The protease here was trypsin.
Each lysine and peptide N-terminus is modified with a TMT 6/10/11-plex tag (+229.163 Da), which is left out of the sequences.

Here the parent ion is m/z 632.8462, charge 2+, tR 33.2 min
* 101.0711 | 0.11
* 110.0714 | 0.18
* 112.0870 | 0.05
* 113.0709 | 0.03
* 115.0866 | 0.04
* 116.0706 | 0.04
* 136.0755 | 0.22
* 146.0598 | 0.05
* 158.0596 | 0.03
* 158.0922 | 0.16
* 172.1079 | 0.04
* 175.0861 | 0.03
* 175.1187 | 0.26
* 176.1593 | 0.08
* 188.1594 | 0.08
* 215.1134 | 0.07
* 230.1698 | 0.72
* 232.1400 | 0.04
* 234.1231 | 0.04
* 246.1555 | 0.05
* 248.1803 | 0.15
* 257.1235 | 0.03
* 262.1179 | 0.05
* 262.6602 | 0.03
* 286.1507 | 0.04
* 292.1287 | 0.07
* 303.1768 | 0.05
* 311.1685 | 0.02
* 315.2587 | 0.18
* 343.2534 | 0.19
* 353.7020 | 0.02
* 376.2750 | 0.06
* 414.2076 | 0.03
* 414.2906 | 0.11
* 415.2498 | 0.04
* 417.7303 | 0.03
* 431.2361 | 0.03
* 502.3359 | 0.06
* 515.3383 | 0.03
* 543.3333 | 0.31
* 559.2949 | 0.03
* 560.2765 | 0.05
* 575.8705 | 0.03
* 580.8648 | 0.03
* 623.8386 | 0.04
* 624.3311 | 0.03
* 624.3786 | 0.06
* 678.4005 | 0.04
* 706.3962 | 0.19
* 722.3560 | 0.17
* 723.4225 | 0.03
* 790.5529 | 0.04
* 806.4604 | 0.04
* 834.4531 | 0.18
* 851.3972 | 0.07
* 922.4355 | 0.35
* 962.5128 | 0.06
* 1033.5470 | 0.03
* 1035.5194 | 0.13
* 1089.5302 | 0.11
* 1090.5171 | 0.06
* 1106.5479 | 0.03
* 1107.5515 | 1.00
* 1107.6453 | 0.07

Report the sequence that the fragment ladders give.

The neutral mass is 1263.678 Da for the 2+ precursor at m/z 632.8462.

The y series is read from the C-terminus and starts from water plus a proton (19.018):
y1 175.1187: +156.1009 = R
y2 232.1400: +57.0213 = G
y3 303.1768: +71.0368 = A
y4 431.2361: +128.0593 = Q
y5 559.2949: +128.0588 = Q
y6 722.3560: +163.0611 = Y
y7 851.3972: +129.0412 = E
y8 922.4355: +71.0383 = A
Last y ion to whole peptide (MH+): 342.25 = L/I with the terminal +229.16

b ions, from the N-terminus, starting at a proton (1.007):
b1 343.2534: +342.2461 = L/I with the terminal +229.16
b2 414.2906: +71.0372 = A
b3 543.3333: +129.0427 = E
b4 706.3962: +163.0629 = Y
b5 834.4531: +128.0569 = Q
b6 962.5128: +128.0597 = Q
b7 1033.5470: +71.0342 = A
Last b ion to MH+ minus water: 213.13 = a gap (could be G + R, or N + V, in either order)

Sequence matched: IAEYQQAGR (theoretical mass 1263.677 Da). Note that the steps do not separate L from I.

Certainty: 99%
Labelled peaks: 175.1187 -> y(1), 232.1400 -> y(2), 303.1768 -> y(3), 431.2361 -> y(4), 559.2949 -> y(5), 722.3560 -> y(6), 851.3972 -> y(7), 922.4355 -> y(8), 343.2534 -> b(1), 414.2906 -> b(2), 543.3333 -> b(3), 706.3962 -> b(4), 834.4531 -> b(5), 962.5128 -> b(6), 1033.5470 -> b(7), 158.0922 -> y(1)-NH3, 215.1134 -> y(2)-NH3, 286.1507 -> y(3)-NH3, 414.2076 -> y(4)-NH3, 315.2587 -> a(1), 515.3383 -> a(3), 678.4005 -> a(4), 806.4604 -> a(5), 623.8386 -> precursor-H2O(2+), 624.3311 -> precursor-NH3(2+), 257.1235 -> internal QQ, 292.1287 -> internal YQ, 101.0711 -> imm Q, 112.0870 -> imm R-NH3, 136.0755 -> imm Y, 230.1698 -> tag ion